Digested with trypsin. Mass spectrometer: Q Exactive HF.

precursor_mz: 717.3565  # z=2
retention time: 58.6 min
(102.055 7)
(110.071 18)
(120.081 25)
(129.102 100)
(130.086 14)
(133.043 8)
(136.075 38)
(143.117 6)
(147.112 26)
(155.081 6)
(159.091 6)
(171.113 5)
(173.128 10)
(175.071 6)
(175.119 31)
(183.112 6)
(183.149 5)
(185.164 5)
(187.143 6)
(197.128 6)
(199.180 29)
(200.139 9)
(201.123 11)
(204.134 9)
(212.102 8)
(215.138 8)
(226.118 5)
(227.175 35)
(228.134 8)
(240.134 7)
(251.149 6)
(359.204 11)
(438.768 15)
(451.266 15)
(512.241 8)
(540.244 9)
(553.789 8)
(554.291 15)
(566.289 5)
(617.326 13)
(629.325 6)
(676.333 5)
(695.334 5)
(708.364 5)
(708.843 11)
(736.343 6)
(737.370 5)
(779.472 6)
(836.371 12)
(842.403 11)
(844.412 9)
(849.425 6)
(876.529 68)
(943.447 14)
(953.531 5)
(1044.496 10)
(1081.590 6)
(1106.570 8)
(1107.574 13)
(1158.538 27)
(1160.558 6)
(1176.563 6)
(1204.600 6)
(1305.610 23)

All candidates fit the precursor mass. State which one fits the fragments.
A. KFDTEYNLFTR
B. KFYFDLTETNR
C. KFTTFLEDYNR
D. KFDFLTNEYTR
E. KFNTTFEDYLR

KFNTTFEDYLR (E). Series b and y, matched ions: 3 for A, 4 for B, 3 for C, 3 for D and 9 for E.

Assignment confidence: 99%
Peak labels: 102.055 -> immonium E | 120.081 -> immonium F | 136.075 -> immonium Y | 175.119 -> y1 | 451.266 -> y3 | 566.289 -> y4 | 695.334 -> y5 | 708.843 -> precursor-NH3++ | 842.403 -> y6 | 943.447 -> y7 | 1044.496 -> y8 | 1158.538 -> y9 | 1305.610 -> y10